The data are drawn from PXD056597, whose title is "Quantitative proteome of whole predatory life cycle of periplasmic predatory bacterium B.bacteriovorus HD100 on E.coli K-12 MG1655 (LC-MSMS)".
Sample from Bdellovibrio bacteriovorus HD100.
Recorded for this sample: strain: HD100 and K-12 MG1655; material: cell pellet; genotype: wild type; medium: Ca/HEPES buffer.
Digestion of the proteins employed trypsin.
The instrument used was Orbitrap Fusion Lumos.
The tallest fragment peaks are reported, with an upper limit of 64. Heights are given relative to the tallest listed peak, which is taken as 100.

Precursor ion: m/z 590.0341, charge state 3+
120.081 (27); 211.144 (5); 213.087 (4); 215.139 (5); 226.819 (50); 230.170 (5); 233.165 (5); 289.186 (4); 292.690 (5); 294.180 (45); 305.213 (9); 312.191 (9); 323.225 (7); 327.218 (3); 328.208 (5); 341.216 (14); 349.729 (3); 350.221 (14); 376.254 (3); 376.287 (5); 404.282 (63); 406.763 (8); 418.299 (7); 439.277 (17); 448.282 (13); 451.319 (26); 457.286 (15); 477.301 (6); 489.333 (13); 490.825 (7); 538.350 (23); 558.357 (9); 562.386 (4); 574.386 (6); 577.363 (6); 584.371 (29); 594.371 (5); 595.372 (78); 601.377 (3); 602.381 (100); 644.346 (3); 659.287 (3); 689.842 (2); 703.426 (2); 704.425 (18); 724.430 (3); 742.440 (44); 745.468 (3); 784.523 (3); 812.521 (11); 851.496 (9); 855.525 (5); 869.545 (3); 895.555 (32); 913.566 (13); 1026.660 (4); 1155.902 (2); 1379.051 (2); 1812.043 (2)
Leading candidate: [TMTpro]-VPTPLTLFGSK[TMTpro]
Estimated confidence: 0.99
Runners-up: nothing close
Formula: C71[13C]14H140N14[15N]4O21; Source protein: Aldehyde dehydrogenase (aldH, Q6MKW1); Protein positions: 85-95; Protein's organism: Bdellovibrio bacteriovorus; Precursor neutral mass: 1767.080 Da; Residues the ladder does not order: P2-T3, P4-L5
Matched peaks: 602.381 = b3 | 595.372 = y3 | 404.282 = b1 | 294.180 = internal-TPL-H2O | 742.440 = y4 | 895.555 = b6-H2O | 584.371 = b3-H2O | 120.081 = F immonium | 451.319 = y1 | 538.350 = y2 | 913.566 = b6 | 812.521 = b5 | 305.213 = cleaved tag | 312.191 = internal-TPL | 577.363 = y3-H2O | 574.386 = a3 | 211.144 = internal-PL | 376.287 = a1 | 215.139 = internal-LT | 855.525 = y5 | 289.186 = y3-H2O^2 | 724.430 = y4-H2O | 784.523 = a5